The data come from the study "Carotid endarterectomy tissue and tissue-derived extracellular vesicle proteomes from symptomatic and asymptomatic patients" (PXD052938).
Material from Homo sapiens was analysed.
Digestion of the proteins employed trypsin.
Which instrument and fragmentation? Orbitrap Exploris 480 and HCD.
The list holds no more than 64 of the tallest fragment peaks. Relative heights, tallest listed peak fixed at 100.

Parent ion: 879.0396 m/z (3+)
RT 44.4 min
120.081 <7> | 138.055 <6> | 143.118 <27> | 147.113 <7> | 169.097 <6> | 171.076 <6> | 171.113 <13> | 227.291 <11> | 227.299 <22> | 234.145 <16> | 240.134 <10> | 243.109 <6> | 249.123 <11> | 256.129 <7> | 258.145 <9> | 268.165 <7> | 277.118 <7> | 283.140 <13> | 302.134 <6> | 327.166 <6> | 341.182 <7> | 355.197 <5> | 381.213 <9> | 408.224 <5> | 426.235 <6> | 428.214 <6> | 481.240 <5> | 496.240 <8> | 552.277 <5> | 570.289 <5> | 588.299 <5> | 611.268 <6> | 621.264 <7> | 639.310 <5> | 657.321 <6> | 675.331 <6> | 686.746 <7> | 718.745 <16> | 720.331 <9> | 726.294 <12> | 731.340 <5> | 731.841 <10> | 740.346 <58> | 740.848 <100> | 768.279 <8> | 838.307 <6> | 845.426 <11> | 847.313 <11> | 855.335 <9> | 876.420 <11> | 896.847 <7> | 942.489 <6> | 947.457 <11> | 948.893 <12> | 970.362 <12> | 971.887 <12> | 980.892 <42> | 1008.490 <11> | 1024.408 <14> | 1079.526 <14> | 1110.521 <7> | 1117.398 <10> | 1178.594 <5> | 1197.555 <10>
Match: GISTSAASPAVGTVGM[+15.9949]DM[+15.9949]DEDDDFSK
Chance of being right: 99%
Calculated monoisotopic mass: 2634.0949 Da | Mass error: +0.8 ppm | Matched intensity: 49% | Backbone bonds with an ion: 17 of 25 | Protein match: Apolipoprotein B-100 (APOB, P04114) | Residues: 3996-4021 | Observed mass: 2634.097 Da
Labelled peaks:
120.081 <7> imm. F | 138.055 <6> none | 143.118 <27> a2 | 147.113 <7> y1 | 169.097 <6> int. PA | 171.076 <6> none | 171.113 <13> b2 | 227.291 <11> none | 227.299 <22> none | 234.145 <16> y2 | 240.134 <10> b3-H2O | 243.109 <6> none | 249.123 <11> none | 256.129 <7> int. ASP | 258.145 <9> b3 | 268.165 <7> int. PAV | 277.118 <7> none | 283.140 <13> none | 302.134 <6> none | 327.166 <6> int. AASP | 341.182 <7> b4-H2O | 355.197 <5> int. SPAV | 381.213 <9> y3 | 408.224 <5> none | 426.235 <6> int. PAVGT | 428.214 <6> b5-H2O | 481.240 <5> none | 496.240 <8> y4 | 552.277 <5> none | 570.289 <5> b7-H2O | 588.299 <5> b7 | 611.268 <6> y5 | 621.264 <7> none | 639.310 <5> none | 657.321 <6> b8-H2O | 675.331 <6> b8 | 686.746 <7> y12-CH4SO^2 | 718.745 <16> y12^2 | 720.331 <9> none | 726.294 <12> y6 | 731.340 <5> none | 731.841 <10> none | 740.346 <58> none | 740.848 <100> none | 768.279 <8> y13^2 | 838.307 <6> y7-NH3 | 845.426 <11> none | 847.313 <11> y15^2 | 855.335 <9> y7 | 876.420 <11> none | 896.847 <7> y16^2 | 942.489 <6> b11 | 947.457 <11> none | 948.893 <12> y18-CH4SO^2 | 970.362 <12> y8 | 971.887 <12> y18-H2O^2 | 980.892 <42> y18^2 | 1008.490 <11> none | 1024.408 <14> y19^2 | 1079.526 <14> none | 1110.521 <7> none | 1117.398 <10> y9 | 1178.594 <5> none | 1197.555 <10> none
Looks chimeric with: TAEYDVAYGESHLFR, charge 2, m/z 879.41; its peaks: 302.134: b3; 845.426: y7; 1008.490: y8; 1079.526: y9; 1178.594: y10